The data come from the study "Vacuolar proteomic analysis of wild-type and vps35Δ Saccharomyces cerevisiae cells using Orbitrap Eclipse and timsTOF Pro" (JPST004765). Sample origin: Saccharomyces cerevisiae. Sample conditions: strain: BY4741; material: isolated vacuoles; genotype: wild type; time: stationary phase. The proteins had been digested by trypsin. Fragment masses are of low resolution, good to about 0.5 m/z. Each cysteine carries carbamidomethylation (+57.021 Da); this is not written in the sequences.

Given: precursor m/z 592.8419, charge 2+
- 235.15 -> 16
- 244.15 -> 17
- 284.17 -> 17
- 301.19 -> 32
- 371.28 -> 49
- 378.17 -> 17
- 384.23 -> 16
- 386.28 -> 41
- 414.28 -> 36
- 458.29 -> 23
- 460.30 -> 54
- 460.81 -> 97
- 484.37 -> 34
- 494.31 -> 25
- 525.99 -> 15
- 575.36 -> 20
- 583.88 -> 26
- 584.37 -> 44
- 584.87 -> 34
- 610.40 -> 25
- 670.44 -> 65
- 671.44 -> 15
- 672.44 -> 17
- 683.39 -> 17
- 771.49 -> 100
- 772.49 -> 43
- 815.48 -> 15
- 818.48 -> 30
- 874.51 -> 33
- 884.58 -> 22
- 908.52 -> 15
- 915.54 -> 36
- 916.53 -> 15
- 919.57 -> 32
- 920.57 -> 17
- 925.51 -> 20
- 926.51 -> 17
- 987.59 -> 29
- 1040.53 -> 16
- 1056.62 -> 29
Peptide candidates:
  KGDITWLPVR | almost certain
Modified residues: none | Chemical formula: C55H89N15O14 | Calculated monoisotopic mass: 1183.6713 Da | Precursor error: -1.8 ppm | Cleavages seen: 6 of 9 | Order not fixed by the main ion series: G2-D3, P8-R10
Peak labels:
284.17,b3-NH3
301.19,b3
371.28,y3
386.28,y6²⁺ or a4
414.28,b4
484.37,y4
583.88,precursor-H2O²⁺
670.44,y5
671.44,y5 iso1
683.39,b6-H2O
771.49,y6
772.49,y6 iso1
884.58,y7
1056.62,y9